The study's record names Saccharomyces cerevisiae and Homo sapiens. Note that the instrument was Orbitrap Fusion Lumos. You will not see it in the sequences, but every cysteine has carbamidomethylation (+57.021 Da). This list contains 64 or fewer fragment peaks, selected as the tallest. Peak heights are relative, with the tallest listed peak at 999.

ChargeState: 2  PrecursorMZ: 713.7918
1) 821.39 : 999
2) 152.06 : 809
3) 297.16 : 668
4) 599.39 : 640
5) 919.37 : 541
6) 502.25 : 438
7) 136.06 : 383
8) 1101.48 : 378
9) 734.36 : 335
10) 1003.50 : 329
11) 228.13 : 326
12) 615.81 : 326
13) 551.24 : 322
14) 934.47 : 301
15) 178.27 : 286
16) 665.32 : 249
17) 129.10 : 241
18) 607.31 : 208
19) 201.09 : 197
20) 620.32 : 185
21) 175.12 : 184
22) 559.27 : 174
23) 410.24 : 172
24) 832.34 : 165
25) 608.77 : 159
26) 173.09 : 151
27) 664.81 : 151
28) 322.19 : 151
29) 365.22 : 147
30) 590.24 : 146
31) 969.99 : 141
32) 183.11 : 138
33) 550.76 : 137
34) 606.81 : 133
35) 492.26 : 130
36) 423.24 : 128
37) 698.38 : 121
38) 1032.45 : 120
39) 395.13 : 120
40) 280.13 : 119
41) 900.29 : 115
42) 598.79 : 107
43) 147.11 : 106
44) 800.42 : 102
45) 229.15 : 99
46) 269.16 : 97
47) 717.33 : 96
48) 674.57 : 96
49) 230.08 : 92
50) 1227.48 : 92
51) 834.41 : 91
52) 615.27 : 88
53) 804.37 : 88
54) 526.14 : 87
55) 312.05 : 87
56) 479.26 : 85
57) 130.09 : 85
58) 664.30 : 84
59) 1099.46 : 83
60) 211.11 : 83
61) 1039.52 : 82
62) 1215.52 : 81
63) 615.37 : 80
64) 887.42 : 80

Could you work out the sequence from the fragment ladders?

The 2+ precursor at m/z 713.7918 corresponds to a neutral mass of 1425.569 Da.

Take water plus a proton (19.018) as the start and read the y series from the C-terminus:
y1 175.12: +156.10 = R
y2 322.19: +147.07 = F
y3 423.24: +101.05 = T
y4 590.24: +167.00 = S(+79.97)
y6 832.34: +242.10 = a gap, perhaps N + Q
y7 919.37: +87.03 = S
y8 1032.45: +113.08 = L/I
Going from the last y ion to the whole peptide (MH+): 394.13 = an unresolved gap

The b-ion series, read from the N-terminus, with a start of 1.007 (one proton):
b2 228.13: +227.12 = a gap, perhaps A + R, or L/I + N, or Q + V
b3 395.13: +167.00 = S(+79.97)

From these steps alone: [227.12 Da]S(ph)LS[242.10 Da]S(ph)TFR. I and L are not distinguished.

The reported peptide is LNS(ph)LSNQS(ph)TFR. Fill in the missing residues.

Gap 227.12 -> LN (227.127)
Gap 242.10 -> NQ (242.102)
Its calculated mass is 1425.569 Da, and the precursor gives 1425.569.

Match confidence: very likely
Fragment ions: y1+ = 175.12, b2-NH3+ = 211.11, b2+ = 228.13, b3-H3PO4+ = 297.16, y2+ = 322.19, b3+ = 395.13, b4-H3PO4+ = 410.24, y3+ = 423.24, y4-H3PO4+ = 492.26, y9-H3PO4++ = 551.24, y4+ = 590.24, y5-H3PO4+ = 620.32, precursor-H3PO4++ = 664.81, y6-H3PO4+ = 734.36, y7-H3PO4+ = 821.39, y6+ = 832.34, y7+ = 919.37, y8-H3PO4+ = 934.47, y8+ = 1032.45, y9-H3PO4+ = 1101.48, y10-H3PO4+ = 1215.52